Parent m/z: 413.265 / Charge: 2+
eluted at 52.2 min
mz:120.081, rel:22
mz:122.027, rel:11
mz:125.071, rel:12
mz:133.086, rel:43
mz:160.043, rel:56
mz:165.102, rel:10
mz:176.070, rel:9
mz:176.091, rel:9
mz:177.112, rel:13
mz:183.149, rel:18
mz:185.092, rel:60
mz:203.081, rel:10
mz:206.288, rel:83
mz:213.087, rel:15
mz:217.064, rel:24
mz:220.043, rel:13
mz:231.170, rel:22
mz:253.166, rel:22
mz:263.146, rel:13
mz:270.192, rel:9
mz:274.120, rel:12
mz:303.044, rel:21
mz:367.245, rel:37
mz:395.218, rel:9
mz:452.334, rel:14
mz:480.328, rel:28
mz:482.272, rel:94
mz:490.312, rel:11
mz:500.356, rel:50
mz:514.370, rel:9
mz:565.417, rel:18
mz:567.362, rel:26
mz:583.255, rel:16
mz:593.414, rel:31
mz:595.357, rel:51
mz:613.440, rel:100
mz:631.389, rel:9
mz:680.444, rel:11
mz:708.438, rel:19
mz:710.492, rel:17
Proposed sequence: DPIRILV 99%
Modified residues: none; Formula: C38H68N10O10; Share of listed intensity explained: 54%; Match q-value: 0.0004; Neutral mass: 824.515 Da; Specificity: one end was not made by the enzyme; Stretches of unproven order: none
Annotated peaks: 185.092 is a2; 213.087 is b2; 231.170 is y2; 270.192 is int IR; 367.245 is int PIR; 480.328 is int PIRI; 482.272 is b4; 500.356 is y4; 567.362 is a5; 593.414 is int PIRIL; 595.357 is b5; 613.440 is y5; 680.444 is a6; 708.438 is b6; 710.492 is y6

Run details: The biological source of the sample is Homo sapiens. The sample: material: organoid conditioned medium; treatment: forskolin; dose: 10 µM; time: 24 h secretion after 5 days differentiation; extract: 10 kDa filtrate, endogenous peptides. Digest: trypsin. Measured on Q Exactive HF (HCD).